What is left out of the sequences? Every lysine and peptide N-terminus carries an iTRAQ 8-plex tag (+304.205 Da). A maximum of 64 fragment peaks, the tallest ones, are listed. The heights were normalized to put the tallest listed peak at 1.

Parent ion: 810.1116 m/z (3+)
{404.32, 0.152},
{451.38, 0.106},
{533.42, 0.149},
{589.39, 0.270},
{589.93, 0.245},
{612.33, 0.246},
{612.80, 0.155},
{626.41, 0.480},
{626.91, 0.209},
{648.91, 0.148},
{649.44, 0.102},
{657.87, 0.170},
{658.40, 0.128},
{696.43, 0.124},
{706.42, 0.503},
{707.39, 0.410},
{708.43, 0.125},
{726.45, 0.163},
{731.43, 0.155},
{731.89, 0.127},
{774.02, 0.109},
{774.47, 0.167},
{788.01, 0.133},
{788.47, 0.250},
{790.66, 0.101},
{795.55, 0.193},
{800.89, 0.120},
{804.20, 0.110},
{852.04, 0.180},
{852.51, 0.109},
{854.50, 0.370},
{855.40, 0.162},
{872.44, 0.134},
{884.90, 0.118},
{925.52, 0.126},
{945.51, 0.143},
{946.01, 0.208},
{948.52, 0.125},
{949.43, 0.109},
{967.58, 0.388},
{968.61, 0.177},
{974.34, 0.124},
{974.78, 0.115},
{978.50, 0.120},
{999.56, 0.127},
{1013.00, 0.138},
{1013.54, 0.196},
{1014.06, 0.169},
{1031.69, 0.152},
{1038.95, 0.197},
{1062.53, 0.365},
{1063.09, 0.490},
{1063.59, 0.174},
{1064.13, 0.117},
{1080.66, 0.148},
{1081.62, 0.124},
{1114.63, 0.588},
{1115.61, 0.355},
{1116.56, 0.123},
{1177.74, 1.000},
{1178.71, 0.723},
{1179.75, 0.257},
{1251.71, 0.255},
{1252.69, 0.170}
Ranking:
- VEYVFGDHPLIQFQYIR: 0.90
Modifications: only the fixed ones; Calculated mass: 2427.2894 Da; Precursor mass error: +9.7 ppm; Matched intensity: 56%; Bonds covered: 13 of 16; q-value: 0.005; Protein: Phosphatidylinositol 4,5-bisphosphate 3-kinase catalytic subunit beta isoform (Pik3cb, Q8BTI9); Position in protein: 248-264; Organism: Mus musculus; Observed mass: 2427.313 Da; Residues whose order the peaks leave open: F5-G6, Y15-R17
Peak identities:
{404.32, 0.152} (b1),
{451.38, 0.106} (y3),
{533.42, 0.149} (b2),
{589.39, 0.270} (y9²⁺),
{589.93, 0.245} (n/a),
{612.33, 0.246} (n/a),
{612.80, 0.155} (n/a),
{626.41, 0.480} (b8²⁺),
{626.91, 0.209} (n/a),
{648.91, 0.148} (n/a),
{649.44, 0.102} (n/a),
{657.87, 0.170} (y10²⁺),
{658.40, 0.128} (n/a),
{696.43, 0.124} (b3),
{706.42, 0.503} (y11-H2O²⁺),
{707.39, 0.410} (n/a),
{708.43, 0.125} (n/a),
{726.45, 0.163} (y5),
{731.43, 0.155} (b10²⁺),
{731.89, 0.127} (n/a),
{774.02, 0.109} (n/a),
{774.47, 0.167} (n/a),
{788.01, 0.133} (b11²⁺),
{788.47, 0.250} (n/a),
{790.66, 0.101} (n/a),
{795.55, 0.193} (b4),
{800.89, 0.120} (n/a),
{804.20, 0.110} (parent-H2O³⁺),
{852.04, 0.180} (b12²⁺),
{852.51, 0.109} (n/a),
{854.50, 0.370} (y6),
{855.40, 0.162} (y6 13C),
{872.44, 0.134} (n/a),
{884.90, 0.118} (n/a),
{925.52, 0.126} (b13²⁺),
{945.51, 0.143} (n/a),
{946.01, 0.208} (n/a),
{948.52, 0.125} (y15²⁺),
{949.43, 0.109} (n/a),
{967.58, 0.388} (y7),
{968.61, 0.177} (y7 13C),
{974.34, 0.124} (n/a),
{974.78, 0.115} (n/a),
{978.50, 0.120} (n/a),
{999.56, 0.127} (b6),
{1013.00, 0.138} (y16²⁺),
{1013.54, 0.196} (n/a),
{1014.06, 0.169} (n/a),
{1031.69, 0.152} (n/a),
{1038.95, 0.197} (n/a),
{1062.53, 0.365} (n/a),
{1063.09, 0.490} (n/a),
{1063.59, 0.174} (n/a),
{1064.13, 0.117} (n/a),
{1080.66, 0.148} (y8),
{1081.62, 0.124} (y8 13C),
{1114.63, 0.588} (b7),
{1115.61, 0.355} (b7 13C),
{1116.56, 0.123} (n/a),
{1177.74, 1.000} (y9),
{1178.71, 0.723} (y9 13C),
{1179.75, 0.257} (n/a),
{1251.71, 0.255} (b8),
{1252.69, 0.170} (b8 13C)

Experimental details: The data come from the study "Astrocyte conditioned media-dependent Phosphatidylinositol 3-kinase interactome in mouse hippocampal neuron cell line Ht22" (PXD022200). In terms of species, the sample is from Mus musculus. The sample: strain: Ht22; material: cells; extract: PI3K p85 immunoprecipitate; mixed channels: astrocyte conditioned media x3, cell-free media x3, blocking-peptide negative control. Peptides were produced with trypsin as the protease. These are CID spectra acquired on Orbitrap Fusion. Low-resolution MS/MS; allow 0.5 m/z on fragment masses.